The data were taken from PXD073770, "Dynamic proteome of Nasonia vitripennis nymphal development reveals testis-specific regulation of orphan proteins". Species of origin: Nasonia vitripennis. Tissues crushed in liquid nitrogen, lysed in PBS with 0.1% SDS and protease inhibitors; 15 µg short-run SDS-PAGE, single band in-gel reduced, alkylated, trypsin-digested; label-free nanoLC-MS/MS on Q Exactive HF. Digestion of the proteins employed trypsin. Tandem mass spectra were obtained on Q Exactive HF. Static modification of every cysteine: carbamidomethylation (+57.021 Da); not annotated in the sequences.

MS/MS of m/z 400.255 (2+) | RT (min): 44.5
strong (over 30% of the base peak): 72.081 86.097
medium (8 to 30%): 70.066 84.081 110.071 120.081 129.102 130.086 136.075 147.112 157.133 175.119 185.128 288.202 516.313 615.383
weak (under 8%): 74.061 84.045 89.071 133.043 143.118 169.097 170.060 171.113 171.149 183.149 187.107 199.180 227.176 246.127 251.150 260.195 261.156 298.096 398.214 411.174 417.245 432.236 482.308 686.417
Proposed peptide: LAVVEIR
Confidence: high
Formula: C36H66N10O10; Theoretical neutral mass: 798.4963 Da; Intensity explained: 54%; Bonds covered: 6 of 6; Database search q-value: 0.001; Observed mass: 798.495 Da
Fragment annotation:
y1: 175.119
y2: 288.202
y3: 417.245
y4: 516.313
y5: 615.383
y6: 686.417
b2: 185.128
a2: 157.133
internal-AV-CO: 143.118
internal-AV: 171.113
Imm-V: 72.081
Imm-E-H2O: 84.045
Imm-L/I: 86.097